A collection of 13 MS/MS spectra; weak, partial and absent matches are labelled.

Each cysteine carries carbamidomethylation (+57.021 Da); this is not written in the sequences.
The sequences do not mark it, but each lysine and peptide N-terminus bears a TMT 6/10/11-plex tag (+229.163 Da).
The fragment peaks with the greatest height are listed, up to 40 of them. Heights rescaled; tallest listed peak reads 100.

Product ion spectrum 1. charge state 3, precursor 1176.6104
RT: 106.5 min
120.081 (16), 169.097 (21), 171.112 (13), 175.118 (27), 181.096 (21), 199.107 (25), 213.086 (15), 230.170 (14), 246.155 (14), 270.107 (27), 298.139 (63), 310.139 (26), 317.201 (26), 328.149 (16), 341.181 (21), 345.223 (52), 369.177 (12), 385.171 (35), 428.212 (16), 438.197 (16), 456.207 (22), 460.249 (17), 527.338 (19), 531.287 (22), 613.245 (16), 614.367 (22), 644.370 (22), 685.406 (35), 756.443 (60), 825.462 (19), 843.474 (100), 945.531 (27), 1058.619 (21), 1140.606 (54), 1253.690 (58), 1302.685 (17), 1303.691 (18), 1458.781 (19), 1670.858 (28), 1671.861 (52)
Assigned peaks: 843.474 -> b7; 298.139 -> int PAE; 756.443 -> b6; 1253.690 -> b11; 1140.606 -> b10; 1671.861 -> y16 iso1; 345.223 -> y3; 685.406 -> b5; 385.171 -> int SPAE; 1670.858 -> y16; 175.118 -> y1; 945.531 -> y9; 270.107 -> int PDG; 317.201 -> b1; 310.139 -> int PTE-H2O; 199.107 -> int PT; 614.367 -> b4; 456.207 -> int PTEGA; 531.287 -> y5; 644.370 -> y6; 169.097 -> int PA; 1058.619 -> y10; 181.096 -> int PT-H2O; 1458.781 -> y14; 825.462 -> b7-H2O; 527.338 -> b3; 1303.691 -> y12 iso1; 1302.685 -> y12; 460.249 -> y4; 328.149 -> int PTE; 120.081 -> imm. F; 613.245 -> int PDGVED; 213.086 -> int PD; 230.170 -> cleaved tag; 246.155 -> y2; 171.112 -> int VA; 369.177 -> int PDGV
Call: SPLSAASPAELPTEGAFPDGVEDISTLLADVAR via the M+2 peak (firm, 99%)
Explained intensity: 95%
Backbone bonds with an ion: 19 of 32
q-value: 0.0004
Protein: Rho GTPase-activating protein 45 (Arhgap45, Q3TBD2)
Neutral mass: 3526.809 Da (M+2 peak)
Residues whose order the peaks leave open: P2-L3, P8-E10, P12-F17, P18-D19, G20-V21, E22-D23, S25-L27

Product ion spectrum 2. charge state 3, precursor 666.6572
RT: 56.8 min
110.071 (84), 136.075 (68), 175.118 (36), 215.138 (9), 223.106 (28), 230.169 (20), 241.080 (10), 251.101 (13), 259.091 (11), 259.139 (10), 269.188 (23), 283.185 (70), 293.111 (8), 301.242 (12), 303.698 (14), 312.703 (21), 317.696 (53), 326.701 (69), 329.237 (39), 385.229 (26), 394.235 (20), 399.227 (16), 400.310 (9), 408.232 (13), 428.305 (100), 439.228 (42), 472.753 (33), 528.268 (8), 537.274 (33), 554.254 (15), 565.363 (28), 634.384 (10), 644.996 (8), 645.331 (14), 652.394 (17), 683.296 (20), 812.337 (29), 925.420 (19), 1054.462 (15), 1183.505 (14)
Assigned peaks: 428.305 -> b2; 110.071 -> imm. H; 283.185 -> b3²⁺; 326.701 -> b4²⁺; 136.075 -> imm. Y; 317.696 -> b4-H2O²⁺; 439.228 -> y3; 329.237 -> b1; 175.118 -> y1; 472.753 -> b6²⁺; 537.274 -> b7²⁺; 812.337 -> y6; 565.363 -> b3; 223.106 -> int SY-CO; 230.169 -> cleaved tag; 683.296 -> y5; 925.420 -> y7; 652.394 -> b4; 399.227 -> b5-H2O²⁺; 1054.462 -> y8; 554.254 -> y4; 1183.505 -> y9; 408.232 -> b5²⁺; 251.101 -> int SY; 301.242 -> a1; 259.091 -> int EE; 634.384 -> b4-H2O; 241.080 -> int EE-H2O; 259.139 -> y2-NH3; 400.310 -> a2; 528.268 -> b7-H2O²⁺; 293.111 -> int YE
Call: VVHSYEELEEN(deam)YTR (firm, 99%)
Explained intensity: 88%
Backbone bonds with an ion: 12 of 13
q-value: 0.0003
Neutral mass: 1996.950 Da
Residues whose order the peaks leave open: Y12-T13

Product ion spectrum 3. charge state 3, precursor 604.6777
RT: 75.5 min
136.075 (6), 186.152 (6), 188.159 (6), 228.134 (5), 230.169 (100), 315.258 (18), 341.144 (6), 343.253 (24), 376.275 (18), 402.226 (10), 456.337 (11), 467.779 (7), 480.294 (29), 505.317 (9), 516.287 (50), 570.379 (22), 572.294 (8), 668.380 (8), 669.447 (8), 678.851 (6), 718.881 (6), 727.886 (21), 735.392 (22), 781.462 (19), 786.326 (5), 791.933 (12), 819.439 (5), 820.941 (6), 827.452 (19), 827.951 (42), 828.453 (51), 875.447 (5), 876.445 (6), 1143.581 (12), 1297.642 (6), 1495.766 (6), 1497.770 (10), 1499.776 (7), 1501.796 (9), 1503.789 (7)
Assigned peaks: 230.169 -> cleaved tag; 343.253 -> b1; 570.379 -> b3; 735.392 -> y10²⁺; 781.462 -> y4; 376.275 -> y1; 315.258 -> a1; 1143.581 -> y7; 456.337 -> b2; 505.317 -> y2; 668.380 -> y3; 669.447 -> b4; 572.294 -> y7²⁺; 136.075 -> imm. Y; 678.851 -> y9²⁺
Call: ILNVPQDLYEK plus a sodium ion in place of a proton (+21.982 Da), site not determined (good, 90%)
Protein: Acetyl-CoA carboxylase 1 (Acaca, Q5SWU9)
Neutral mass: 1811.011 Da

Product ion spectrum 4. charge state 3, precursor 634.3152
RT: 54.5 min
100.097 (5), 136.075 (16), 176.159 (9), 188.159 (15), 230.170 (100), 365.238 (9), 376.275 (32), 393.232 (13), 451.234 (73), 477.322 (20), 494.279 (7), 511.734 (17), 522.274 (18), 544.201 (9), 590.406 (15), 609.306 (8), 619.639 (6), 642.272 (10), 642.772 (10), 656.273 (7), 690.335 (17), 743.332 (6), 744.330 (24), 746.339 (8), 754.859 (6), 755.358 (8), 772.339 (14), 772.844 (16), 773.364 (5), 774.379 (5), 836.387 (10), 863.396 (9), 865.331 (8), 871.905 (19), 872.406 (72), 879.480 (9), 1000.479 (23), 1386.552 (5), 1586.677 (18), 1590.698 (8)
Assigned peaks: 230.170 -> cleaved tag; 451.234 -> y5²⁺; 376.275 -> y1; 1000.479 -> b6; 477.322 -> y2; 522.274 -> b2; 690.335 -> y9²⁺; 136.075 -> imm. Y; 590.406 -> y3; 393.232 -> b1; 365.238 -> a1; 609.306 -> b3; 755.358 -> y10²⁺ iso1; 746.339 -> y10-NH3²⁺; 494.279 -> a2; 754.859 -> y10²⁺
Call: YESYLDCELTK with a sodium ion in place of a proton (+21.982 Da) (unlocalised) (good, 90%)
Neutral mass: 1899.924 Da

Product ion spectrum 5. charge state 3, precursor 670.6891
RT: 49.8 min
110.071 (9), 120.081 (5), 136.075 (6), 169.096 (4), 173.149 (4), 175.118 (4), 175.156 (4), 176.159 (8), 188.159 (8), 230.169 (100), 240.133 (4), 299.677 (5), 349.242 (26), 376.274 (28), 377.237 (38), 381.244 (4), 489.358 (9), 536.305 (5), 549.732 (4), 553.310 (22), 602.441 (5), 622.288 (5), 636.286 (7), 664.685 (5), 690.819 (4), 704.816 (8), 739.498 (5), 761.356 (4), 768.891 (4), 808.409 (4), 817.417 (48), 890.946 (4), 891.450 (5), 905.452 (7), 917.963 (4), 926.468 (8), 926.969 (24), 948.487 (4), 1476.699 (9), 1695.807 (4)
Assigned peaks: 230.169 -> cleaved tag; 817.417 -> y13²⁺; 377.237 -> b1; 376.274 -> y1; 349.242 -> a1; 553.310 -> y7²⁺; 489.358 -> y2; 110.071 -> imm. H; 704.816 -> b11²⁺; 905.452 -> b7; 739.498 -> y4; 602.441 -> y3; 120.081 -> imm. F; 664.685 -> precursor-H2O³⁺; 169.096 -> int PA; 808.409 -> y13-H2O²⁺; 761.356 -> b12²⁺; 768.891 -> y12²⁺; 240.133 -> int PAA
Call: FPAASSDNTEHLIK with a sodium ion in place of a proton (+21.982 Da); the site is not settled (good, 90%)
Protein: Phosphatidylinositol 3-kinase regulatory subunit alpha (Pik3r1, P26450)
Neutral mass: 2009.045 Da

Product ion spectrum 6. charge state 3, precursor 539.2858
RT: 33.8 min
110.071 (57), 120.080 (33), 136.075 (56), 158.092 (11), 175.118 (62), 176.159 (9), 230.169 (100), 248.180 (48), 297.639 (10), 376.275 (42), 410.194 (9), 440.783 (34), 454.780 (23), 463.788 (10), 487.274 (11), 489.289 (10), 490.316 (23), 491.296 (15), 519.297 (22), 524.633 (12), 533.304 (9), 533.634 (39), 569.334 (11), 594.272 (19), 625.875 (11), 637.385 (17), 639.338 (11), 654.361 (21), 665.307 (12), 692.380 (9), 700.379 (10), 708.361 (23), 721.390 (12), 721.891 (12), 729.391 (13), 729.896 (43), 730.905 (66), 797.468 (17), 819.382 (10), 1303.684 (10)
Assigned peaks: 230.169 -> cleaved tag; 376.275 -> y1; 120.080 -> imm. F; 490.316 -> y2; 594.272 -> b3; 637.385 -> y3; 665.307 -> b4; 819.382 -> b6-H2O
Call: SNM(diox)AATAAFNK (good, 90%)
Explained intensity: 26%
Backbone bonds with an ion: 5 of 10
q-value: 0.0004
Neutral mass: 1614.836 Da
Residues whose order the peaks leave open: S1-M3, A5-A8

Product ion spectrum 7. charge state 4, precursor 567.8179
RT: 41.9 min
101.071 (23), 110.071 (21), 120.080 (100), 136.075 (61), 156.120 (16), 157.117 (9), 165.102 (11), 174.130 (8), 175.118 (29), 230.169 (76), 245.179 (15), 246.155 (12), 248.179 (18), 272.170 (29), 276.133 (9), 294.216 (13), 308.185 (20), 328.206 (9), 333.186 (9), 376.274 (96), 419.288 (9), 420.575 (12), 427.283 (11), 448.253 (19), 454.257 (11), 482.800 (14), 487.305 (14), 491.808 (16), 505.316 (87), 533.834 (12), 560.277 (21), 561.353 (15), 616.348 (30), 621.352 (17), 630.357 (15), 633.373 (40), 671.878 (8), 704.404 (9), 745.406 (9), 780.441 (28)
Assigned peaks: 120.080 -> imm. F; 376.274 -> y1; 505.316 -> y2; 230.169 -> cleaved tag; 136.075 -> imm. Y; 633.373 -> y3; 616.348 -> y3-NH3; 780.441 -> y4; 101.071 -> imm. Q; 110.071 -> imm. H; 308.185 -> y3-H2O²⁺; 621.352 -> b6-H2O²⁺; 491.808 -> b4²⁺; 630.357 -> b6²⁺; 487.305 -> y2-H2O; 482.800 -> b4-H2O²⁺; 294.216 -> b1²⁺; 420.575 -> b6³⁺; 427.283 -> b3²⁺; 454.257 -> b7³⁺; 276.133 -> int QF; 328.206 -> b4³⁺; 671.878 -> b7-H2O²⁺
Call: KLH(ox)EYNTQFQEK (fair, 70%)
Neutral mass: 2267.242 Da

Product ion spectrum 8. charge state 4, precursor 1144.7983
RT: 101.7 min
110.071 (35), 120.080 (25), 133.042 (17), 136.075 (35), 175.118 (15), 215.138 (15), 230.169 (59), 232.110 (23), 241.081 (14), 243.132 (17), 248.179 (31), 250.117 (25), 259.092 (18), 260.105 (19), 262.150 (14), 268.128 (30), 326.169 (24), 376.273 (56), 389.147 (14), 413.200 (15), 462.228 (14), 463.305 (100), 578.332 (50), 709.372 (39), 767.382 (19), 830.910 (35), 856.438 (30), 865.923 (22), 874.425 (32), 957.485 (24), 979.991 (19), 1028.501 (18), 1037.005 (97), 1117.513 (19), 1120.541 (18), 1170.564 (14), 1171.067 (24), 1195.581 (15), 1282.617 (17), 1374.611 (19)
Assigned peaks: 463.305 -> y2; 1037.005 -> b16²⁺; 230.169 -> cleaved tag; 376.273 -> y1; 578.332 -> y3; 709.372 -> y4; 830.910 -> b12²⁺; 110.071 -> imm. H; 136.075 -> imm. Y; 874.425 -> b13²⁺; 856.438 -> y5; 120.080 -> imm. F; 1171.067 -> b19-NH3²⁺; 326.169 -> int PLD; 957.485 -> y6; 232.110 -> int VC-CO; 260.105 -> int VC; 1117.513 -> y7; 1374.611 -> y9; 1028.501 -> b16-NH3²⁺; 1120.541 -> b18-NH3²⁺; 259.092 -> int EE; 133.042 -> imm. C(cam); 243.132 -> int LE; 1282.617 -> b9; 215.138 -> int TL; 1195.581 -> b8; 413.200 -> int SPLD; 1170.564 -> b19-H2O²⁺; 389.147 -> int EVC; 241.081 -> int EE-H2O
Call: QETYMEALSHLQSPLDPSTLLEEVCVEQCTFMDSK via the M+2 peak (good, 90%)
Explained intensity: 83%
Backbone bonds with an ion: 13 of 34
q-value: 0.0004
Neutral mass: 4575.164 Da (M+2 peak)
Residues whose order the peaks leave open: Q1-L8, H10-Q12, P14-D16, P17-V26, E27-Q28

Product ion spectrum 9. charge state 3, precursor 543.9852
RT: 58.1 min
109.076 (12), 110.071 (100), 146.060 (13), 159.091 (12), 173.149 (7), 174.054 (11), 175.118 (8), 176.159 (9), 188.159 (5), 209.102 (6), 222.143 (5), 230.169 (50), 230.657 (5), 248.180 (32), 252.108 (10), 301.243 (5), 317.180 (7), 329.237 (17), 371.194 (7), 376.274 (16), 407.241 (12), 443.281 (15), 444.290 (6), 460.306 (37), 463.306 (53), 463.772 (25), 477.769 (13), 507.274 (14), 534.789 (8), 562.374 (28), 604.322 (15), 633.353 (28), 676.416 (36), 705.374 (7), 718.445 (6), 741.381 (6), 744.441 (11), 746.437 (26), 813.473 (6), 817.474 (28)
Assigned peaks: 110.071 -> imm. H; 463.306 -> y2; 230.169 -> cleaved tag; 676.416 -> y4; 562.374 -> y3; 817.474 -> b5; 633.353 -> b3; 746.437 -> b4; 329.237 -> b1; 376.274 -> y1; 443.281 -> b2; 477.769 -> b6²⁺; 407.241 -> y5²⁺; 159.091 -> imm. W; 252.108 -> int HN; 534.789 -> b7²⁺; 718.445 -> a4; 209.102 -> int AH; 813.473 -> y5; 301.243 -> a1
Call: VNW(kyn)LAHNVSK (good, 90%)
Explained intensity: 66%
Backbone bonds with an ion: 9 of 9
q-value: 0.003
Neutral mass: 1628.934 Da
Residues whose order the peaks leave open: none

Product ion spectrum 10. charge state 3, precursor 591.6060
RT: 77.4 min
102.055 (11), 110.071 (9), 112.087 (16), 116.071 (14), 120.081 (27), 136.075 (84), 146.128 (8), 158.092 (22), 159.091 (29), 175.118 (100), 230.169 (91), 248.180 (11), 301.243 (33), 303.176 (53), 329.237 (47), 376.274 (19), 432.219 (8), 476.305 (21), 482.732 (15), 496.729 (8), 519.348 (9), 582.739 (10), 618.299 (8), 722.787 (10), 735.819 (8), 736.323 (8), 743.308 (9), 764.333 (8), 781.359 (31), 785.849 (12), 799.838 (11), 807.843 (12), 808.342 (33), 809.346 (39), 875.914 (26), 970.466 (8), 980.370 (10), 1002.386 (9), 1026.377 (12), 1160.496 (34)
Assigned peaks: 175.118 -> y1; 230.169 -> cleaved tag; 136.075 -> imm. Y; 303.176 -> y3; 329.237 -> b1; 301.243 -> a1; 781.359 -> y6; 159.091 -> imm. W; 120.081 -> imm. F; 158.092 -> y1-NH3; 476.305 -> b2; 112.087 -> imm. R-NH3; 102.055 -> imm. E; 582.739 -> y9-H2O²⁺; 722.787 -> y11²⁺; 1002.386 -> y8-NH3; 432.219 -> y4; 618.299 -> y5; 764.333 -> y6-NH3
Call: VFDYSEYWEGAR plus a sodium ion in place of a proton (+21.982 Da), site not determined (good, 90%)
Neutral mass: 1771.796 Da

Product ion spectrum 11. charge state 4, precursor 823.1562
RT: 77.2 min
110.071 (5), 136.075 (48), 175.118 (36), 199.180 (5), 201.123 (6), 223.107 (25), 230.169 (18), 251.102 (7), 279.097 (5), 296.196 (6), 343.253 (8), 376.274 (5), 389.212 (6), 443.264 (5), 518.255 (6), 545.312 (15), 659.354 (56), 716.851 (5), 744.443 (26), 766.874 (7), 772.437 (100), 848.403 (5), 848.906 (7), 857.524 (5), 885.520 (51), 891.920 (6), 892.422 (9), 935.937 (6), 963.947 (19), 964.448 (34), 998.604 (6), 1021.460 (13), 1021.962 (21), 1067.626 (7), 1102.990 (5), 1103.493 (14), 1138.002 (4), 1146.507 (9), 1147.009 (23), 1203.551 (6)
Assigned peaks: 772.437 -> b6; 659.354 -> b5; 885.520 -> b7; 136.075 -> imm. Y; 175.118 -> y1; 964.448 -> y14²⁺ iso1; 744.443 -> a6; 223.107 -> int SY-CO; 1147.009 -> y17²⁺ iso1; 1021.962 -> y15²⁺ iso1; 963.947 -> y14²⁺; 230.169 -> cleaved tag; 545.312 -> b3; 1021.460 -> y15²⁺; 892.422 -> y12²⁺ iso1; 1146.507 -> y17²⁺; 343.253 -> b1; 848.906 -> y11²⁺ iso1; 1067.626 -> b9-H2O; 766.874 -> y10²⁺; 251.102 -> int SY; 389.212 -> y3; 518.255 -> y4; 998.604 -> b8; 201.123 -> int LS; 891.920 -> y12²⁺; 279.097 -> int YD; 848.403 -> y11²⁺; 857.524 -> a7; 1102.990 -> y16²⁺; 1138.002 -> y17-NH3²⁺
Call: LSDGGLLLSYDGSSYTTYM(diox)KEEVDR (good, 85%)
Explained intensity: 91%
Backbone bonds with an ion: 15 of 24
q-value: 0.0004
Protein: Acetyl-CoA carboxylase 1 (Acaca, Q5SWU9)
Neutral mass: 3288.596 Da
Residues whose order the peaks leave open: S2-D3, G12-S13, T16-E21, V23-D24

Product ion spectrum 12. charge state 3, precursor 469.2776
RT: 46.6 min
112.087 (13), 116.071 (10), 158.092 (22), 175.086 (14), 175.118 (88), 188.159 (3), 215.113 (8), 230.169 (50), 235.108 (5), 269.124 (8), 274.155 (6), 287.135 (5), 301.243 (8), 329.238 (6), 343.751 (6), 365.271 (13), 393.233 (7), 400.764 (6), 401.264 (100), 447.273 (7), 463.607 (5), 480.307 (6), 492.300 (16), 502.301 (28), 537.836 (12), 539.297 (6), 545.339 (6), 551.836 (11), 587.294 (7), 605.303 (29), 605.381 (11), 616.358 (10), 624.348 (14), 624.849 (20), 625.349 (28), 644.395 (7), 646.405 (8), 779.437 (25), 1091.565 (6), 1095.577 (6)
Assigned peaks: 401.264 -> b3²⁺; 175.118 -> y1; 230.169 -> cleaved tag; 605.303 -> y4; 502.301 -> b4²⁺; 158.092 -> y1-NH3; 112.087 -> imm. R-NH3; 551.836 -> b5²⁺; 616.358 -> b6²⁺; 301.243 -> a1; 587.294 -> y4-H2O; 539.297 -> y6²⁺; 343.751 -> b2²⁺; 329.238 -> b1; 287.135 -> y2-NH3
Call: VKDW(ox)VER (good, 90%)
Explained intensity: 60%
Backbone bonds with an ion: 6 of 6
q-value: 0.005
Protein: Acetyl-CoA carboxylase 1 (Acaca, Q5SWU9)
Neutral mass: 1404.811 Da
Residues whose order the peaks leave open: none

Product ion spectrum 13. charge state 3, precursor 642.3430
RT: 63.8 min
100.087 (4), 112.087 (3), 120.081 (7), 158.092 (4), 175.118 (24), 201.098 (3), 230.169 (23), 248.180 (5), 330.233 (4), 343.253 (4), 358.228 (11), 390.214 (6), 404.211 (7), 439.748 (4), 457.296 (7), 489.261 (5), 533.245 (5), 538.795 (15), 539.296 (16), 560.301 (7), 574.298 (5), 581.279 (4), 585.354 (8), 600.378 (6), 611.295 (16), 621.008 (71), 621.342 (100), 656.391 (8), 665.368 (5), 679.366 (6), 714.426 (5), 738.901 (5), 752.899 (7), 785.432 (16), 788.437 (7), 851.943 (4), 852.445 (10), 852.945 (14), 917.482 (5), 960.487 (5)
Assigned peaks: 621.342 -> precursor-CH4SO³⁺ iso1; 621.008 -> precursor-CH4SO³⁺; 175.118 -> y1; 230.169 -> cleaved tag; 358.228 -> b1; 585.354 -> b3; 656.391 -> b4; 457.296 -> b2; 120.081 -> imm. F; 714.426 -> y6-CH4SO; 330.233 -> a1; 158.092 -> y1-NH3; 112.087 -> imm. R-NH3
Call: QVQAEVPGSPIFVM(ox)R with a sodium ion in place of a proton (+21.982 Da); the site is not settled (tentative, 40%)
Neutral mass: 1924.007 Da

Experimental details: In terms of species, the sample is from Mus musculus. The sample: material: CD4+ T cell blasts; extract: streptavidin affinity purification; mixed: p110δ-AviTag vs control pull-down, unstimulated vs TCR-stimulated. The proteins were cleaved with trypsin. Instrument: Q Exactive Plus; fragmentation: HCD.